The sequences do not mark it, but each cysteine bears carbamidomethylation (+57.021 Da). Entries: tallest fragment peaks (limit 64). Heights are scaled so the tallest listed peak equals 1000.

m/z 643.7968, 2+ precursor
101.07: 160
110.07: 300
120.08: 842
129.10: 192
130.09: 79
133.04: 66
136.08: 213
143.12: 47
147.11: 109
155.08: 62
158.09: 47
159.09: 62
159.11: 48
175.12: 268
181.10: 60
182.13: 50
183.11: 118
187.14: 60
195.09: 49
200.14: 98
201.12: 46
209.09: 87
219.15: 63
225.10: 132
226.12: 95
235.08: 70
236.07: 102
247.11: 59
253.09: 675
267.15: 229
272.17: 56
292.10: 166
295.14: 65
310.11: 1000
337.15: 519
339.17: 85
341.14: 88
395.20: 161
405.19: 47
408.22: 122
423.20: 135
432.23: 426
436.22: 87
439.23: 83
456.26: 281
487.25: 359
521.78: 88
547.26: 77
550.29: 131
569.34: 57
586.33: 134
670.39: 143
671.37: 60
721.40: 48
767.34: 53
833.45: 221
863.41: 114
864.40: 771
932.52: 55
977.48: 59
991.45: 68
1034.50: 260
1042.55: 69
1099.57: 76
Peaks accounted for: 175.12 y1 +R; 432.23 y3 +AW; 547.26 y4 +N[Deamidated]; 767.34 y6 +GY; 864.40 y7 +P; 977.48 y8 +L; 1034.50 y9 +G; 253.09 b2 +DH; 310.11 b3 +G; 423.20 b4 +L; 158.09 y1-NH3; 235.08 b2-H2O; 292.10 b3-H2O; 405.19 b4-H2O; 225.10 a2; 395.20 a4; 155.08 int. PG; 195.09 int. HG; 110.07 H immonium; 136.08 Y immonium; 159.09 W immonium
Match: DHGLPGYN[Deamidated]AWR (prob. 99%)
PTMs: deamidation on N8; Theoretical neutral mass: 1285.5840 Da; Precursor error: -3.8 ppm; Intensity explained: 47%; Bonds covered: 7 of 10; Neutral mass: 1285.579 Da

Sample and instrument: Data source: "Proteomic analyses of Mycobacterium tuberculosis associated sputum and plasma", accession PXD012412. Organisms in this study: Mycobacterium tuberculosis and Homo sapiens. The sample: extract: FASP tryptic digest. The proteins were cleaved with trypsin. For these measurements the instrument was Q Exactive and fragmentation was done by HCD.